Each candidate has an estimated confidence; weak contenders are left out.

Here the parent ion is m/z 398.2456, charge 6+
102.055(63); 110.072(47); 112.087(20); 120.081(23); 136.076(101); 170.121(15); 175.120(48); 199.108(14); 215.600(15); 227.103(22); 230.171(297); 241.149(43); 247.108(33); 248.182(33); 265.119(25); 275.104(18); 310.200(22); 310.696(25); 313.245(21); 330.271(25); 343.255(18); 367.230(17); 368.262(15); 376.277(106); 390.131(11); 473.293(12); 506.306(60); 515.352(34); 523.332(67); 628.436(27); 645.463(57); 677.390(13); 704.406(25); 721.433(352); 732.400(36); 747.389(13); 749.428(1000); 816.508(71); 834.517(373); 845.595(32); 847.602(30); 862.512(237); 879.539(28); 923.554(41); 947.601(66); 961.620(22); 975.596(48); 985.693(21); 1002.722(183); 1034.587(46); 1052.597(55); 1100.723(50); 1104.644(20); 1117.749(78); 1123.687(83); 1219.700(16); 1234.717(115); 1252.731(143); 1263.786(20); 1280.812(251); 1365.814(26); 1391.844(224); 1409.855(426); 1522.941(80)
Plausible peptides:
- [TMT6plex]-HRPELIEYDK[TMT6plex]LRK[TMT6plex]: confident
PTMs: a TMT 6/10/11-plex tag on the N-terminus, a TMT 6/10/11-plex tag on K10 and a TMT 6/10/11-plex tag on K13 | Molecular formula: C100[13C]12H185N26[15N]3O27 | Intensity explained: 80% | Neutral mass: 2383.430 Da
Peak labels: imm. E at 102.055; imm. H at 110.072; imm. R-NH3 at 112.087; imm. Y at 136.076; internal-PE-CO at 199.108; internal-PE at 227.103; cleaved tag at 230.171; b3²⁺ at 310.696; b1 at 367.230; y1 at 376.277; internal-DK[TMT6plex] at 473.293; b2-NH3 at 506.306; y2-NH3 at 515.352; b2 at 523.332; y3-NH3 at 628.436; y3 at 645.463; a4 at 721.433; b4-NH3 at 732.400; b4 at 749.428; a5 at 834.517; b5 at 862.512; a6 at 947.601; b6 at 975.596; y4-NH3 at 985.693; y4 at 1002.722; y5-NH3 at 1100.723; b7 at 1104.644; y5 at 1117.749; y6-NH3 at 1263.786; y6 at 1280.812; y7-H2O at 1391.844; y7 at 1409.855; y8 at 1522.941

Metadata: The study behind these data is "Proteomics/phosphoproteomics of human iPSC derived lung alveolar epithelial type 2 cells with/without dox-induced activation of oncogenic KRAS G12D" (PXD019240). Sample origin: Homo sapiens. Sample details: strain: iPSC line with NKX2-1 GFP and SFTPC tdTomato reporters; material: iPSC-derived alveolar epithelial type 2 cells; genotype: doxycycline-inducible KRAS G12D in AAVS1; extract: whole proteome; tmt mix: doxycycline vs vehicle. The proteins had been digested by trypsin. Recorded on Q Exactive HF-X. These are deconvoluted peaks, so an ion of higher charge, the precursor included, can appear at its 1+ m/z.